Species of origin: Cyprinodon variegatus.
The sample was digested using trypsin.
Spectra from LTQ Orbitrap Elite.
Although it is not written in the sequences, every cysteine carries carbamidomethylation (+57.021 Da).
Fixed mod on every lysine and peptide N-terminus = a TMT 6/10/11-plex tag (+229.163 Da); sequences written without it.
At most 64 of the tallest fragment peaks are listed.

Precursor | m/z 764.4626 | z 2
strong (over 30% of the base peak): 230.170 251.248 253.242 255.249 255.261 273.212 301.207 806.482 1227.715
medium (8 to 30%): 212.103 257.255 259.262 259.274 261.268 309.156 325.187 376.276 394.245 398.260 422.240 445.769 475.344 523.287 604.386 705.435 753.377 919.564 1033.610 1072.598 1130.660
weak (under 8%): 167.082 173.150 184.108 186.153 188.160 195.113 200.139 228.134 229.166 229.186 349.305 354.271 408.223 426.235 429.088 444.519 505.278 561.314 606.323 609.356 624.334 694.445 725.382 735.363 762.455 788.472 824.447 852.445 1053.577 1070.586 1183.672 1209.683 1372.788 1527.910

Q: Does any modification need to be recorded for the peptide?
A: No modifications to list.

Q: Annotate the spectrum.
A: y1 376.276, y2 475.344, y3 604.386, y4 705.435, y5 806.482, y6 919.564, y7 1033.610, y8 1130.660, y9 1227.715, b1 301.207, b2 398.260, b4 609.356, b8 1053.577, y5-H2O 788.472, a1 273.212, prec 1527.910, internal PPN 309.156, internal PNL 325.187, internal PPNL 422.240, internal PNLT 426.235, internal PPNLT 523.287, internal PPNLTT 624.334, whole tag 230.170

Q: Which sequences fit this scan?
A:
* APPNLTTEVK, 99%